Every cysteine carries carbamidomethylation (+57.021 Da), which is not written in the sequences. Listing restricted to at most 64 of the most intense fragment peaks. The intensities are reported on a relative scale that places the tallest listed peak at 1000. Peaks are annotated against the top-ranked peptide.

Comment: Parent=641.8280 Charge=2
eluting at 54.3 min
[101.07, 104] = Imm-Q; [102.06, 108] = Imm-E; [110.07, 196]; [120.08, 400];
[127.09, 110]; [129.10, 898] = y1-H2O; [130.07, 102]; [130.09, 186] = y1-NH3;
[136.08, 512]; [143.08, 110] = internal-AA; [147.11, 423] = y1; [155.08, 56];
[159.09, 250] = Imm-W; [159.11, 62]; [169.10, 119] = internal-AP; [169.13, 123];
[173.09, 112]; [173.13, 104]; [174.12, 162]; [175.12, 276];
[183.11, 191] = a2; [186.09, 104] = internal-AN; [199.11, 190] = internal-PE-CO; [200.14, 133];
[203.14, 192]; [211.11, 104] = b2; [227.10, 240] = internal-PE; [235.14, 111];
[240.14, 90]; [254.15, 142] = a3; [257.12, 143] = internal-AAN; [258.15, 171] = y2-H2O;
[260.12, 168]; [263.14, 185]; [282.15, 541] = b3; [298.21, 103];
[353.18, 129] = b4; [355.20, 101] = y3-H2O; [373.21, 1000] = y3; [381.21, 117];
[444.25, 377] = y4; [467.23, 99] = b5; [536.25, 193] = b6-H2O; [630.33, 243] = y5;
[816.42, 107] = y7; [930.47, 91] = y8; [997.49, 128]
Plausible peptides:
1) (-17.03)-QVAANSVWAPEK, probability 99%
Formula: C58H87N15O18
Theoretical neutral mass: 1281.6354 Da
Intensity explained: 65%
Protein match: Complement C1s subcomponent (C1S, A0A9L0SXE9)
Position in protein: 318-329
Residues the ladder does not order: Q1-V2, S6-V7, P10-E11

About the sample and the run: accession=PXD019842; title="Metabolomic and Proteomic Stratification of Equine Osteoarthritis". organism=Equus caballus. Conditions of this sample: material: synovial fluid; extract: ProteoMiner depleted. The peptides result from digestion with trypsin. The instrument used was Q Exactive.